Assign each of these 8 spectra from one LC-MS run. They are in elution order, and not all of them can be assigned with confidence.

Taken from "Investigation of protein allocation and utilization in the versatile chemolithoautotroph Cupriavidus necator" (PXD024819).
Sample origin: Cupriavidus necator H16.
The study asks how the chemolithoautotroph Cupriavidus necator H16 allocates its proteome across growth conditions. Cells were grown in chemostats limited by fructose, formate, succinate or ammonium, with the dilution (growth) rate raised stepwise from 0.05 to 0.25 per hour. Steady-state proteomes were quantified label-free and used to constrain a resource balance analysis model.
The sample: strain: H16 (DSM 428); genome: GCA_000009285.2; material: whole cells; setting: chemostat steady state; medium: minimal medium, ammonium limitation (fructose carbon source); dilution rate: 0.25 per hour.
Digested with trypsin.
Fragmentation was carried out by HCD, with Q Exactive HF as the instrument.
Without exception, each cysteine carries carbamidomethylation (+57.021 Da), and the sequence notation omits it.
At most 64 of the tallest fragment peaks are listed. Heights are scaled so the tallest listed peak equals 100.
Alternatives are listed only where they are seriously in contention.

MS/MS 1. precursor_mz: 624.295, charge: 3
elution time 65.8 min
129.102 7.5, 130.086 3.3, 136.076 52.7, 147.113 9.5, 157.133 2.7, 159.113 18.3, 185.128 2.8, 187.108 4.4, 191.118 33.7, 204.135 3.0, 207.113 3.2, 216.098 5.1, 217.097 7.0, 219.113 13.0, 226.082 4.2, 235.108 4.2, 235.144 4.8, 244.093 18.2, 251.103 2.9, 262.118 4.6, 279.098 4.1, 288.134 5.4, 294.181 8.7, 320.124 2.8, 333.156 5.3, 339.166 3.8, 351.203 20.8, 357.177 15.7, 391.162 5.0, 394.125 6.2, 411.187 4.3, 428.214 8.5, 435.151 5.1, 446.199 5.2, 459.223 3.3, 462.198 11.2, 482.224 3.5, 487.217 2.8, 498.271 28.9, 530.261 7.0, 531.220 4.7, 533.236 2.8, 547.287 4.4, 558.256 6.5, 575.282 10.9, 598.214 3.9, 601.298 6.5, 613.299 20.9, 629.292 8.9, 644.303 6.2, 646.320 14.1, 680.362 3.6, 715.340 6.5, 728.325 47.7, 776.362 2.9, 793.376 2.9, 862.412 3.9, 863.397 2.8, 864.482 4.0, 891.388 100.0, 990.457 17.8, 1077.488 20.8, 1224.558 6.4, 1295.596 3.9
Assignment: AFNELAFSVYDDFGFK with an M+1 precursor 99%
PTMs: none; Theoretical neutral mass: 1868.8621 Da; Cleavages seen: 14 of 15; Organism: Cupriavidus necator; Observed mass: 1869.863 Da (M+1 peak); Residues whose order the peaks leave open: A1-F2
Ions assigned: 147.11 y(1), 294.18 y(2), 351.20 y(3), 498.27 y(4), 613.30 y(5), 728.33 y(6), 891.39 y(7), 446.20 y(7)++, 990.46 y(8), 1077.49 y(9), 1224.56 y(10), 1295.60 y(11), 219.11 b(2), 333.16 b(3), 462.20 b(4), 575.28 b(5), 646.32 b(6), 129.10 y(1)-H2O, 130.09 y(1)-NH3, 487.22 y(8)-NH3++, 558.26 b(5)-NH3, 629.29 b(6)-NH3, 776.36 b(7)-NH3, 862.41 b(8)-H2O, 863.40 b(8)-NH3, 191.12 a(2), 547.29 a(5), 157.13 internal LA-CO, 159.11 internal SV-CO, 185.13 internal LA, 187.11 internal SV, 207.11 internal FS-CO, 216.10 internal NE-CO, 217.10 internal FS-H2O, 226.08 internal NE-H2O, 235.11 internal FS, 244.09 internal NE, 251.10 internal YD-CO, 262.12 internal FN, 279.10 internal YD, 320.12 internal DFG, 339.17 internal NEL-H2O, 357.18 internal NEL, 391.16 internal FNE, 394.13 internal YDD, 428.21 internal NELA, 435.15 internal DDFG, 136.08 immonium Y

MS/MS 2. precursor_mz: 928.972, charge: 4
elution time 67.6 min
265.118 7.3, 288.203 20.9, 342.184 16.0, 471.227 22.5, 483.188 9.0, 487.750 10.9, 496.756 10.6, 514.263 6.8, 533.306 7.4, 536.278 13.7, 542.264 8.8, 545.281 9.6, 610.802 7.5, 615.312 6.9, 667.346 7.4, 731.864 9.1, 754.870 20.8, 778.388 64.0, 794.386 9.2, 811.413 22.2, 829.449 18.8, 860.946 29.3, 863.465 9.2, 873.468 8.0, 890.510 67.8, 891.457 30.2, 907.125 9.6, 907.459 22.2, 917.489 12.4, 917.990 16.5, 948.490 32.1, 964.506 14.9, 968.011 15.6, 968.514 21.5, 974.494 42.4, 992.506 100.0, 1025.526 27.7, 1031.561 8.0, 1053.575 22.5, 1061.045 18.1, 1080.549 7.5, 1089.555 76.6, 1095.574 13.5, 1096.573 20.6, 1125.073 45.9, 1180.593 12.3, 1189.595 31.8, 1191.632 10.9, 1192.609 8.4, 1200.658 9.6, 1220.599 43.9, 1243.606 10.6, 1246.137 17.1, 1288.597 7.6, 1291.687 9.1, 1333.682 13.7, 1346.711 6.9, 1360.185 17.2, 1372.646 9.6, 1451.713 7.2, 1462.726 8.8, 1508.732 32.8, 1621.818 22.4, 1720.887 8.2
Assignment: ERLDTYLTPMLEAGADTLVLGCTHYPFLSGTIR with an M+2 precursor 99%
PTMs: only the fixed ones; Theoretical neutral mass: 3709.8484 Da; Cleavages seen: 21 of 32; Organism: Cupriavidus necator; Observed mass: 3711.859 Da (M+2 peak); Residues whose order the peaks leave open: E1-D4, Y6-L7, A13-G14, T23-H24, P26-L28, S29-T31, I32-R33
Ions assigned: 288.20 y(2), 533.31 y(5), 890.51 y(8), 1053.58 y(9), 1291.69 y(11), 1451.71 y(12), 1508.73 y(13), 754.87 y(13)++, 1621.82 y(14), 811.41 y(14)++, 1720.89 y(15), 860.95 y(15)++, 917.49 y(16)++, 968.01 y(17)++, 1025.53 y(18)++, 1061.05 y(19)++, 1125.07 y(21)++, 1189.60 y(22)++, 1246.14 y(23)++, 1360.19 y(25)++, 907.13 y(25)+++, 514.26 b(4), 615.31 b(5), 891.46 b(7), 992.51 b(8), 496.76 b(8)++, 1089.56 b(9), 545.28 b(9)++, 1220.60 b(10), 610.80 b(10)++, 1333.68 b(11), 667.35 b(11)++, 1462.73 b(12), 731.86 b(12)++, 1080.55 y(20)-H2O++, 1180.59 y(22)-H2O++, 974.49 b(8)-H2O, 487.75 b(8)-H2O++, 536.28 b(9)-H2O++, 863.47 a(7), 964.51 a(8), 1192.61 a(10), 265.12 internal TY, 342.18 internal PML, 471.23 internal PMLE, 542.26 internal PMLEA, 907.46 y(25)+++ 13C, 917.99 y(16)++ 13C, 968.51 y(17)++ 13C

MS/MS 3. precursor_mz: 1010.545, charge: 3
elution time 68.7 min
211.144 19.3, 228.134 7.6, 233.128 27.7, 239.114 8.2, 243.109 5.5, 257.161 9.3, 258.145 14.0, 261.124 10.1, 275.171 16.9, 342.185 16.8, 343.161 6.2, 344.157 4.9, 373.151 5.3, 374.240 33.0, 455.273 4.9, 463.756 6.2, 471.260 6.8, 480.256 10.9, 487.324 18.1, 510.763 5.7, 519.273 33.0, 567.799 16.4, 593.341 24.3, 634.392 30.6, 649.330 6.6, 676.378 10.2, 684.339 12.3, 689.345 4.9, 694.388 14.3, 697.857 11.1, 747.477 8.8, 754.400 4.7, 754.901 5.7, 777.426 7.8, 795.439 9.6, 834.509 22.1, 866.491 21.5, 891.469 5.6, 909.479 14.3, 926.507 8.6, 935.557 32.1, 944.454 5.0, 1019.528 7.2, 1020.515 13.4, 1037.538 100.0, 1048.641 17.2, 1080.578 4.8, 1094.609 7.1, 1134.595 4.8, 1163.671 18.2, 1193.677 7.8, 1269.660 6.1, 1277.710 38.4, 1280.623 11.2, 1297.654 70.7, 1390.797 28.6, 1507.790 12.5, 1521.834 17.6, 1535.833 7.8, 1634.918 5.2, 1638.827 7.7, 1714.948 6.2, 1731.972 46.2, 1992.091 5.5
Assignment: HTIQLTTNQPYPLMLNDLTSIFIVQK with an M+1 precursor 99%
PTMs: none; Theoretical neutral mass: 3027.6103 Da; Cleavages seen: 22 of 25; Organism: Cupriavidus necator; Observed mass: 3028.613 Da (M+1 peak); Residues whose order the peaks leave open: H1-T2, I3-Q4, Q25-K26
Ions assigned: 275.17 y(2), 374.24 y(3), 487.32 y(4), 634.39 y(5), 747.48 y(6), 834.51 y(7), 935.56 y(8), 1048.64 y(9), 1163.67 y(10), 1277.71 y(11), 1390.80 y(12), 1521.83 y(13), 1634.92 y(14), 1731.97 y(15), 866.49 y(15)++, 1992.09 y(17), 239.11 b(2), 480.26 b(4), 593.34 b(5), 694.39 b(6), 795.44 b(7), 909.48 b(8), 1037.54 b(9), 519.27 b(9)++, 1134.60 b(10), 567.80 b(10)++, 1297.65 b(11), 649.33 b(11)++, 697.86 b(12)++, 1507.79 b(13), 754.40 b(13)++, 1638.83 b(14), 257.16 y(2)-H2O, 258.15 y(2)-NH3, 1714.95 y(15)-NH3, 676.38 b(6)-H2O, 777.43 b(7)-H2O, 891.47 b(8)-H2O, 1019.53 b(9)-H2O, 1020.52 b(9)-NH3, 510.76 b(9)-NH3++, 1280.62 b(11)-NH3, 689.35 b(12)-NH3++, 1269.66 a(11), 211.14 internal PL, 228.13 internal LN, 233.13 internal PY-CO, 243.11 internal NQ, 261.12 internal PY, 342.19 internal PLM, 343.16 internal LND, 344.16 internal TNQ, 471.26 internal PYPL, 684.34 internal PLMLND, 754.90 b(13)++ 13C

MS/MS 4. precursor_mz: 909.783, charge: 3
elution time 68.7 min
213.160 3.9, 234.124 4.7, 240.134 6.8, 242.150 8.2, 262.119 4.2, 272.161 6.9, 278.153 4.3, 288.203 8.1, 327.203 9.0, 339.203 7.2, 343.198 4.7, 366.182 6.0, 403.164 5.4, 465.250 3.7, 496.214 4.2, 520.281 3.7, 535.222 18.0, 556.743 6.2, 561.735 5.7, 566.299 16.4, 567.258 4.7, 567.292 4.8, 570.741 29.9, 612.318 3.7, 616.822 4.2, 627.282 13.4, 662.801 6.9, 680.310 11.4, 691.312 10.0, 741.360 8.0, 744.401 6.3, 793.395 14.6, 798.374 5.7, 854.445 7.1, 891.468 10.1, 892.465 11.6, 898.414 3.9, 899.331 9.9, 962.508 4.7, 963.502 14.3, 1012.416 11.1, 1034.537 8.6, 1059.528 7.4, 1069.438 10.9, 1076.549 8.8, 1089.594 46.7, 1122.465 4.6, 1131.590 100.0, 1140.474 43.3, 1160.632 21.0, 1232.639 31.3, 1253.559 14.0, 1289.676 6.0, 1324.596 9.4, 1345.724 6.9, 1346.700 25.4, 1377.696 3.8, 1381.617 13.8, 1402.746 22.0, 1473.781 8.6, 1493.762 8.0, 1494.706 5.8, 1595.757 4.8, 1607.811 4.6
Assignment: AGHTEAGCDLGALAGLTPAAVICEIMK with an M+1 precursor 99%
PTMs: only the fixed ones; Theoretical neutral mass: 2725.3237 Da; Cleavages seen: 17 of 26; Observed mass: 2726.327 Da (M+1 peak); Residues whose order the peaks leave open: A1-E5, A6-D9, E24-I25, M26-K27
Ions assigned: 278.15 y(2), 520.28 y(4), 680.31 y(5), 793.40 y(6), 892.47 y(7), 963.50 y(8), 1034.54 y(9), 1131.59 y(10), 566.30 y(10)++, 1232.64 y(11), 616.82 y(11)++, 1345.72 y(12), 1402.75 y(13), 1473.78 y(14), 496.21 b(5), 899.33 b(9), 1012.42 b(10), 1069.44 b(11), 535.22 b(11)++, 1140.47 b(12), 570.74 b(12)++, 1253.56 b(13), 627.28 b(13)++, 1324.60 b(14), 662.80 b(14)++, 1381.62 b(15), 691.31 b(15)++, 1494.71 b(16), 1595.76 b(17), 798.37 b(17)++, 1122.47 b(12)-H2O, 561.74 b(12)-H2O++, 213.16 internal VI, 240.13 internal PAA, 242.15 internal LGA, 272.16 internal GLT, 339.20 internal PAAV, 343.20 internal AGLT, 403.16 internal ICE, 612.32 internal PAAVIC

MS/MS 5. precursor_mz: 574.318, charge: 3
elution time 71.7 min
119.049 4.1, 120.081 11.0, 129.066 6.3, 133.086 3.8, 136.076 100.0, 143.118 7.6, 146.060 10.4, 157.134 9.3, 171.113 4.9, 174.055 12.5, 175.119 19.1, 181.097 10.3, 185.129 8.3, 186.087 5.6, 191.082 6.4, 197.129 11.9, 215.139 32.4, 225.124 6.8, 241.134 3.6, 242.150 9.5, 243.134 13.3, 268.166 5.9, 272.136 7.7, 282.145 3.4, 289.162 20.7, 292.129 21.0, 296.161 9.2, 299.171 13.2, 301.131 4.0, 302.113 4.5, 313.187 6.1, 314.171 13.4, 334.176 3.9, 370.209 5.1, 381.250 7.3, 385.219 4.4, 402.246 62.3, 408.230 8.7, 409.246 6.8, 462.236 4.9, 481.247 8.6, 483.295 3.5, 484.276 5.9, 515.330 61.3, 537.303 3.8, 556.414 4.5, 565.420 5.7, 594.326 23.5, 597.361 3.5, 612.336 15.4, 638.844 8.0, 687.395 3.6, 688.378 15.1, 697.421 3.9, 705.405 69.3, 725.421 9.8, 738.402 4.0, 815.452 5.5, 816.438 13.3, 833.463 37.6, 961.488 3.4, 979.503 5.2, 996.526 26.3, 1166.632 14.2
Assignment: ELALQGLYQW(+3.99)LLNR 90%
PTMs: oxidation to kynurenine on W10; Theoretical neutral mass: 1719.9308 Da; Cleavages seen: 11 of 13; Organism: Cupriavidus necator; Observed mass: 1719.932 Da; Residues whose order the peaks leave open: E1-L2, L4-Q5
Ions assigned: 175.12 y(1), 289.16 y(2), 402.25 y(3), 515.33 y(4), 705.41 y(5), 833.46 y(6), 996.53 y(7), 1166.63 y(9), 243.13 b(2), 314.17 b(3), 612.34 b(6), 725.42 b(7), 272.14 y(2)-NH3, 385.22 y(3)-NH3, 688.38 y(5)-NH3, 816.44 y(6)-NH3, 979.50 y(7)-NH3, 225.12 b(2)-H2O, 296.16 b(3)-H2O, 409.25 b(4)-H2O, 537.30 b(5)-H2O, 594.33 b(6)-H2O, 215.14 a(2), 697.42 a(7), 143.12 internal GL-CO, 157.13 internal LA-CO, 171.11 internal GL, 185.13 internal LA, 186.09 internal QG, 242.15 internal LQ, 292.13 internal YQ, 299.17 internal LQG, 313.19 internal ALQ, 334.18 internal GLY, 370.21 internal ALQG, 462.24 internal QGLY, 136.08 immonium Y

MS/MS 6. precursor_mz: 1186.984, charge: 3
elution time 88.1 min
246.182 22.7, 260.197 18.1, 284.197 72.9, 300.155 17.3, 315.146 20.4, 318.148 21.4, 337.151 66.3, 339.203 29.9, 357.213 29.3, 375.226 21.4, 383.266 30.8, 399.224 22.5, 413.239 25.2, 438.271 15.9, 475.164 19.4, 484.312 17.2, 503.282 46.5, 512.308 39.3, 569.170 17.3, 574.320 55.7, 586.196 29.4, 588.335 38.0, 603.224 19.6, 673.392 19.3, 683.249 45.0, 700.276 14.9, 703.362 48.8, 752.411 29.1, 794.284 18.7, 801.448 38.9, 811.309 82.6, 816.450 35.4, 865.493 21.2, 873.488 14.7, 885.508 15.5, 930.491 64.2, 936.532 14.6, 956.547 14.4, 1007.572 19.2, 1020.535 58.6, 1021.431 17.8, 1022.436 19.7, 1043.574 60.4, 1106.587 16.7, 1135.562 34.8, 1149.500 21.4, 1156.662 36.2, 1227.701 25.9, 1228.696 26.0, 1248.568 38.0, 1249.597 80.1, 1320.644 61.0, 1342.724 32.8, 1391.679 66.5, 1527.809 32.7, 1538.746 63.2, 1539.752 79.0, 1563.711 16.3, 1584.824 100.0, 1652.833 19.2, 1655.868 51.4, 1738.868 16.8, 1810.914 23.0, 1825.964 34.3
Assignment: GLIVEPYLATVVGAYALGLAGGQDALLEQVAGGELK with an M+3 precursor 99%
PTMs: none; Theoretical neutral mass: 3554.9236 Da; Cleavages seen: 19 of 35; Organism: Cupriavidus necator; Observed mass: 3557.930 Da (M+3 peak); Residues whose order the peaks leave open: G1-I3, P6-L8, T10-V11, V12-L17, G18-L19, G22-Q23, A25-L26, G32-E34, L35-K36
Ions assigned: 260.20 y(2), 503.28 y(5), 574.32 y(6), 673.39 y(7), 801.45 y(8), 930.49 y(9), 1043.57 y(10), 1227.70 y(12), 1342.72 y(13), 1527.81 y(15), 1584.82 y(16), 1655.87 y(17), 1825.96 y(19), 284.20 b(3), 383.27 b(4), 512.31 b(5), 885.51 b(8), 956.55 b(9), 1156.66 b(11), 484.31 a(5), 300.16 internal DAL, 357.21 internal TVVG, 413.24 internal DALL, 1228.70 y(12) 13C

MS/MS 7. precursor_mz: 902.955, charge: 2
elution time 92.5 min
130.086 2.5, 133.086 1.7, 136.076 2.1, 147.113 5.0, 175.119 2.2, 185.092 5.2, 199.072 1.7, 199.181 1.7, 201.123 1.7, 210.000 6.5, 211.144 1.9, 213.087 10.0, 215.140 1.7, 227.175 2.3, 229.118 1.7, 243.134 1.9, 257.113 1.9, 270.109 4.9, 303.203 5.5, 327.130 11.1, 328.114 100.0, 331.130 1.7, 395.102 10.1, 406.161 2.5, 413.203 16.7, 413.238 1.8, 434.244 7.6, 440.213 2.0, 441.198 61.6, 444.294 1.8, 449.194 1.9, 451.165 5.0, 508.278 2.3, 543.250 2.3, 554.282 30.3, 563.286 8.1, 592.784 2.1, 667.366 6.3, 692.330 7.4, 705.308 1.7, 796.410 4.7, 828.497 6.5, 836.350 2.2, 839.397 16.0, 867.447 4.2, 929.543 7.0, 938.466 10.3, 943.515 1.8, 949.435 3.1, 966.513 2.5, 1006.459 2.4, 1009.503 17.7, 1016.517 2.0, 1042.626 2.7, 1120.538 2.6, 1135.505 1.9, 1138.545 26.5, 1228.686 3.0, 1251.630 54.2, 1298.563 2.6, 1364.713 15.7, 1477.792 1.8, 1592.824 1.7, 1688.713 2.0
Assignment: (+26.02)-DADLIIEAVFEEMGVK 90%
PTMs: an acetaldehyde adduct on the N-terminus; Theoretical neutral mass: 1803.8965 Da; Cleavages seen: 13 of 15; Organism: Cupriavidus necator; Observed mass: 1803.895 Da; Residues whose order the peaks leave open: D1-A2, G14-V15
Ions assigned: 147.11 y(1), 303.20 y(3), 434.24 y(4), 563.29 y(5), 692.33 y(6), 839.40 y(7), 938.47 y(8), 1009.50 y(9), 1138.55 y(10), 1251.63 y(11), 1364.71 y(12), 1477.79 y(13), 1592.82 y(14), 213.09 b(2), 328.11 b(3), 441.20 b(4), 554.28 b(5), 667.37 b(6), 796.41 b(7), 867.45 b(8), 966.51 b(9), 130.09 y(1)-NH3, 1120.54 y(10)-H2O, 185.09 a(2), 413.20 a(4), 199.18 internal LI-CO, 201.12 internal DL-CO, 215.14 internal IE-CO, 227.18 internal LI, 229.12 internal DL, 243.13 internal IE, 406.16 internal FEE, 413.24 internal ADLI

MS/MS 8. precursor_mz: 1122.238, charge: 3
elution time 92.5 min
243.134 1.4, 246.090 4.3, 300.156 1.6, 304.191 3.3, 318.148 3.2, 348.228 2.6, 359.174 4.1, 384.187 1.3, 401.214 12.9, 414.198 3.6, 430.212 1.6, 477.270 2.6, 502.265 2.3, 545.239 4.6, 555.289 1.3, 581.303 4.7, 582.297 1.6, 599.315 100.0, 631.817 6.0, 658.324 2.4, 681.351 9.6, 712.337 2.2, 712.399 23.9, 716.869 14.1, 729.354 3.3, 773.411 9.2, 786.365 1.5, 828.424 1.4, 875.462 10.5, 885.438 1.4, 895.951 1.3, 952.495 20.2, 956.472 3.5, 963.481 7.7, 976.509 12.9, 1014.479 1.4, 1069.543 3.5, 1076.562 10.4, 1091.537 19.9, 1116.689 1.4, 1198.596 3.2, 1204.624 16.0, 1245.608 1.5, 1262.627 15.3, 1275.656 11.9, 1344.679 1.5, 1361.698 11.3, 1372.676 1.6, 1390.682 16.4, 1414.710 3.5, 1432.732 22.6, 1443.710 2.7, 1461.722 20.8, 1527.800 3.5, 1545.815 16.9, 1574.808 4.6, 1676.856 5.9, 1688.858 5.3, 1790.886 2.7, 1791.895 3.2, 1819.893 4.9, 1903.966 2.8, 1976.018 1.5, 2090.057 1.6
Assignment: unidentified
Observed mass: 3363.692 Da